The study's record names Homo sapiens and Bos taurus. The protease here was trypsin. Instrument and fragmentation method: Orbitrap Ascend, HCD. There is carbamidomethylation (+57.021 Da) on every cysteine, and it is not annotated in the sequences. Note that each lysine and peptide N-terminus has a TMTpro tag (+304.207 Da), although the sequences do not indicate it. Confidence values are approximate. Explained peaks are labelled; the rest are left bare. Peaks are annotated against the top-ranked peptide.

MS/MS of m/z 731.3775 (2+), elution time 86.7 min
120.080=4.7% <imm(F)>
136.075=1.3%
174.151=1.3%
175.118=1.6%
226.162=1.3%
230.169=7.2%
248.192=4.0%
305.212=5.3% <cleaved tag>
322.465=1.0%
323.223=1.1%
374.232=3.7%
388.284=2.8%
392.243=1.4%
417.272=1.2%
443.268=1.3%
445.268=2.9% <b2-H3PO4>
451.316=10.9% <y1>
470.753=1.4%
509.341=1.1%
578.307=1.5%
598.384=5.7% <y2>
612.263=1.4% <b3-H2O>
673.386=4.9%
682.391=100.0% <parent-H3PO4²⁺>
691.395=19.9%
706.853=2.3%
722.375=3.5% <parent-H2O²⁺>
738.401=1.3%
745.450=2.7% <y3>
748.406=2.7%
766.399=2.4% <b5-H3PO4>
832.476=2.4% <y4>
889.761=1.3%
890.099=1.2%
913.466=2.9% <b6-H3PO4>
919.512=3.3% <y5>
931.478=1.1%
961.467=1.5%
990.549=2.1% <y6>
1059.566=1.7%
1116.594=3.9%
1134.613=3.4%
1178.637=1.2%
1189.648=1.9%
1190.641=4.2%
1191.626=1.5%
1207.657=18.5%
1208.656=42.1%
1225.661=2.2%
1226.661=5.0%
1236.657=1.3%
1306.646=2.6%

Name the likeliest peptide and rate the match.
#1 S[Phospho]ASSFFK (99%)

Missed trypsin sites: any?
No, none.

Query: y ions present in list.
y1, y2, y3, y4, y5 and y6.